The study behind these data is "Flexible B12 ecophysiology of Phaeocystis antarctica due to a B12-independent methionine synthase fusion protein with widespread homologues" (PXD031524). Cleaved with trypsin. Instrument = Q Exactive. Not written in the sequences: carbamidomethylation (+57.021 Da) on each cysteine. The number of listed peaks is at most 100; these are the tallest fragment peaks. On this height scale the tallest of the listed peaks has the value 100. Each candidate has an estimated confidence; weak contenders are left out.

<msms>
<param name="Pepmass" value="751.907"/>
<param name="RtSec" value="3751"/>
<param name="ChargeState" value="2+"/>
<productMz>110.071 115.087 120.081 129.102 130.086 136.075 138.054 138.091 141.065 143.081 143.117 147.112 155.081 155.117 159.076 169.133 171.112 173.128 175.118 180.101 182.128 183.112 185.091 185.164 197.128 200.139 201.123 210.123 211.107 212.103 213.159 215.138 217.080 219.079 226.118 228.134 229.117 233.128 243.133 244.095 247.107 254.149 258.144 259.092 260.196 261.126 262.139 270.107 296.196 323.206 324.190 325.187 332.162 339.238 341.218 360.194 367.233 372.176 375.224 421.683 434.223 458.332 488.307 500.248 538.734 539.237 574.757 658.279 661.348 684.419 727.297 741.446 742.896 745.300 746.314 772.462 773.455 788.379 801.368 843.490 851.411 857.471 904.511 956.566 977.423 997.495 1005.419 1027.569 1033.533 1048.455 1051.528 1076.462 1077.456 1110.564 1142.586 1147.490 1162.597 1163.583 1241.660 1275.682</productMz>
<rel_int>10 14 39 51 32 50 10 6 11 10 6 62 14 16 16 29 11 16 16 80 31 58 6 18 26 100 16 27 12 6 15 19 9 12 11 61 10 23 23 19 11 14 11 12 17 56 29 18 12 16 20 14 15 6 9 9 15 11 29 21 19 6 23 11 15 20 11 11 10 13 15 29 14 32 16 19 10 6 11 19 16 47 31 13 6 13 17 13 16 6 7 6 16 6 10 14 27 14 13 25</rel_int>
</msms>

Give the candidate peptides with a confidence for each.
QVIEEYGPVIIDK
Estimated confidence: confident

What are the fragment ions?
  129.102 y(1)-H2O
  130.086 y(1)-NH3
  136.075 Imm-Y
  147.112 y(1)
  200.139 a(2)
  210.123 b(2)-H2O
  211.107 b(2)-NH3
  228.134 b(2)
  254.149 internal GPV
  262.139 y(2)
  323.206 b(3)-H2O
  324.190 b(3)-NH3
  341.218 b(3)
  367.233 internal GPVI
  372.176 internal IEE
  375.224 y(3)
  488.307 y(4)
  741.446 y(7)
  742.896 prec-H2O(2+)
  801.368 b(7)-H2O
  904.511 y(8)
  997.495 b(9)-H2O
  1162.597 y(10)
  1275.682 y(11)
Further peaks fit a co-eluting peptide: LM[+15.9949]VDGLPVQVTGEK, 2+, precursor 751.40. Ions: b(2) 261.126, b(3) 360.194, y(4) 434.223, y(6) 661.348, y(8) 857.471